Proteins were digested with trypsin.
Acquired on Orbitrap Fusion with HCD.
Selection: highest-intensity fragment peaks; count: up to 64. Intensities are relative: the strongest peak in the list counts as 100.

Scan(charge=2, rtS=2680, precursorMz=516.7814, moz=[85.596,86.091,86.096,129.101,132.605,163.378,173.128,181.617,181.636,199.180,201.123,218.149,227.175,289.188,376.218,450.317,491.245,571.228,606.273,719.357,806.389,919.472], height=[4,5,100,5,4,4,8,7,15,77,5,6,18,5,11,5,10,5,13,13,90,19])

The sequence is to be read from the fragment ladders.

The precursor at m/z 516.7814 with charge 2+ has a neutral mass of 1031.548 Da.

y series | from C-terminus | start H2O + H+ (19.018):
y2 218.149: +199.131 = maybe A + K; order not shown
y3 289.188: +71.039 = A
y4 376.218: +87.030 = S
y5 491.245: +115.027 = D
y6 606.273: +115.028 = D
y7 719.357: +113.084 = L/I
y8 806.389: +87.032 = S
y9 919.472: +113.083 = L/I
From: last y ion; to: whole peptide (MH+); difference: 113.08 = L/I

Reading, N- to C-terminus: LLSLDDSA<gap 199.131> (unresolved stretches are given as masses). I and L are not distinguished.

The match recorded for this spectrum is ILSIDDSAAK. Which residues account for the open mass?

199.131: AK, 199.132 by calculation
Its calculated mass is 1031.550 Da, and the precursor gives 1031.548.

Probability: 0.99
Fragment matches:
86.096 L/I immonium
129.101 y1-H2O
199.180 a2
201.123 y2-NH3
218.149 y2
227.175 b2
289.188 y3
376.218 y4
491.245 y5
606.273 y6
719.357 y7
806.389 y8
919.472 y9